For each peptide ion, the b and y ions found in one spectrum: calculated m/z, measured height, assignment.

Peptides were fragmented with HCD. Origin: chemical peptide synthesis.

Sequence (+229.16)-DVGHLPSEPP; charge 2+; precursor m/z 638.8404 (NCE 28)
116.071  4.00 (y1)
213.123  100.00 (y2)
342.166  1.00 (y3)
345.197  1.00 (b1)
376.219  7.00 (b5^2)
424.745  3.00 (b6^2)
444.266  1.00 (b2)
468.261  3.00 (b7^2)
501.287  2.00 (b3)
526.251  13.00 (y5)
532.782  29.00 (b8^2)
581.309  14.00 (b9^2)
638.346  18.99 (b4)
639.335  43.99 (y6)
751.430  36.01 (b5)
935.515  2.00 (b7)
1064.557  34.01 (b8)

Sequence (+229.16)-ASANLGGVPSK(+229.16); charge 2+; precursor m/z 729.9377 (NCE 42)
301.207  28.00 (b1)
376.276  26.00 (y1)
387.240  1.00 (y6^2)
388.239  30.00 (b2)
459.276  20.00 (b3)
463.308  9.00 (y2)
560.361  100.00 (y3)
573.319  42.99 (b4)
659.429  6.00 (y4)
686.403  12.00 (b5)
716.450  6.00 (y5)
743.425  13.00 (b6)
773.472  14.00 (y6)
800.446  39.99 (b7)
886.556  4.00 (y7)
899.515  16.00 (b8)
1000.599  2.00 (y8)
1071.636  1.00 (y9)
1158.668  2.00 (y10)

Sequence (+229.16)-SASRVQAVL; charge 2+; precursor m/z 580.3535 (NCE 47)
132.102  23.07 (y1)
231.170  34.62 (y2)
316.190  80.76 (b4^2)
317.202  65.38 (b1)
365.724  7.69 (b5^2)
388.239  100.00 (b2)
429.753  53.86 (b6^2)
465.272  23.07 (b7^2)
475.271  69.24 (b3)
631.372  11.54 (b4)
685.436  65.38 (y6)
730.441  30.76 (b5)
843.505  38.45 (y8)

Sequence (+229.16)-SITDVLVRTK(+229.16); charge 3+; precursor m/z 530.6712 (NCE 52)
317.202  37.99 (b1)
366.750  1.00 (y4^2)
376.276  25.00 (y1)
423.292  2.00 (y5^2)
430.286  18.01 (b2)
472.826  5.00 (y6^2)
477.323  25.00 (y2)
530.340  3.00 (y7^2)
531.334  10.00 (b3)
557.345  1.00 (b8^2)
633.424  1.00 (y3)
646.361  100.00 (b4)
745.429  15.00 (b5)
845.577  1.00 (y5)
858.513  5.00 (b6)
944.645  2.00 (y6)
1160.720  1.00 (y8)